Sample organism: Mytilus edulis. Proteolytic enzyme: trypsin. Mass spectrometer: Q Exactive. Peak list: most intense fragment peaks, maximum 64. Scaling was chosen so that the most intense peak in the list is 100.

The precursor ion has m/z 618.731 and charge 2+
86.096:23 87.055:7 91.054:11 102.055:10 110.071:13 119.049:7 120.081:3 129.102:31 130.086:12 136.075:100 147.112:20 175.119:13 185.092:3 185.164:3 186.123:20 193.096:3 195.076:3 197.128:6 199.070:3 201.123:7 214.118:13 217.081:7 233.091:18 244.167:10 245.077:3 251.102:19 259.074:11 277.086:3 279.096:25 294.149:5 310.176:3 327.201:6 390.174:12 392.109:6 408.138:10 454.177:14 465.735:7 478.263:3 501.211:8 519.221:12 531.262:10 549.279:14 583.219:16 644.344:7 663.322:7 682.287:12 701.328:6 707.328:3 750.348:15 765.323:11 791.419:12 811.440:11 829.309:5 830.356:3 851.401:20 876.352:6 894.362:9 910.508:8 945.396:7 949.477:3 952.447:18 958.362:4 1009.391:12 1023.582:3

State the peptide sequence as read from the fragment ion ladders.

The neutral mass is 1235.447 Da for the 2+ precursor at m/z 618.731.

From the C-terminus, the y series, with water plus one proton (19.018) as its origin:
y1 147.112: +128.094 = K
y2 294.149: +147.037 = M(+15.99)
y3 454.177: +160.028 = C(+57.02)
y4 583.219: +129.042 = E
y5 682.287: +99.068 = V
y7 958.362: +276.075 = a gap, perhaps E + M(+15.99)
Taking the last y ion from MH+ leaves 278.09 = a gap, perhaps D + Y, or F + M, or M + M(+15.99)

With a proton (1.007) as the starting point, the b ladder from the N-terminus reads:
b2 279.096: +278.089 = a gap, perhaps D + Y, or M + M(+15.99)
b3 408.138: +129.042 = E

Across the two ladders, b 408.138 to the complement of y 682.287: 147.04 = M(+15.99)

Putting the steps together: [278.089 Da]EM(+15.99)VEC(+57.02)M(+15.99)K. This is not a full sequence.

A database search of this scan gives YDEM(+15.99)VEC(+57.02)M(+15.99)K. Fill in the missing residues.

278.089 Da is YD, whose residues add up to 278.090.
Calculated mass 1235.451 Da; observed 1235.447 Da.

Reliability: 0.99
Fragment matches: 102.055 [Imm-E], 129.102 [y1-18], 130.086 [y1-17], 136.075 [Imm-Y], 147.112 [y1], 251.102 [a2], 279.096 [b2], 294.149 [y2], 392.109 [internal DEM(+15.99)], 408.138 [b3], 454.177 [y3], 519.221 [y4-64], 583.219 [y4], 682.287 [y5], 765.323 [y6-64], 894.362 [y7-64], 958.362 [y7], 1009.391 [y8-64]